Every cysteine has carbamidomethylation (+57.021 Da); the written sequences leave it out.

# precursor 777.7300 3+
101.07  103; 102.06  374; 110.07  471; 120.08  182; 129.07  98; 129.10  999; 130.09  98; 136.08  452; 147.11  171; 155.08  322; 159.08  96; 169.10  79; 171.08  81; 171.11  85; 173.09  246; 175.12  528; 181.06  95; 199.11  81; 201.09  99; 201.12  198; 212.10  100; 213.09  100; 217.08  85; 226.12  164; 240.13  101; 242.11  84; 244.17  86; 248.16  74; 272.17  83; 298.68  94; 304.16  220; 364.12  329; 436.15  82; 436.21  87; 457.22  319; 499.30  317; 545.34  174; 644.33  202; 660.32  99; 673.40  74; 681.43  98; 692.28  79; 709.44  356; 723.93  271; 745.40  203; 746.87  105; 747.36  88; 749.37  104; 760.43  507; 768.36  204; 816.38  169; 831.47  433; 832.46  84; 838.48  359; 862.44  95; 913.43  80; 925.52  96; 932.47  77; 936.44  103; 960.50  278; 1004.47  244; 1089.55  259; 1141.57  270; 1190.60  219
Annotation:
101.07: imm(Q)
102.06: imm(E)
175.12: y1
226.12: int(AGP)
298.68: b6²⁺
304.16: y2
499.30: b5
545.34: y4
660.32: y11²⁺
673.40: y5
709.44: b7
747.36: y13²⁺
760.43: y6
831.47: y7
838.48: b8
925.52: b9
936.44: y17-H2O²⁺
960.50: y8
1089.55: y9
1141.57: b11
1190.60: y10
Rank 1: LRTAGPLESSETEEASQLKER
Match confidence: 0.99
Modifications: none | Monoisotopic mass: 2330.1714 Da | Mass error: -1.4 ppm | Protein match: Ribosome-binding protein 1 (RRBP1, Q9P2E9) | Protein positions: 1332-1352 | Neutral mass: 2330.168 Da

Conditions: The sample derives from Homo sapiens. Recorded for this sample: material: fibroblast cells; treatment: interleukin 1-beta; extract: nuclear protein fraction; method: data-dependent LC-MS/MS, Q Exactive, label-free. Proteolysis was carried out with trypsin. Note that fragmentation was by HCD.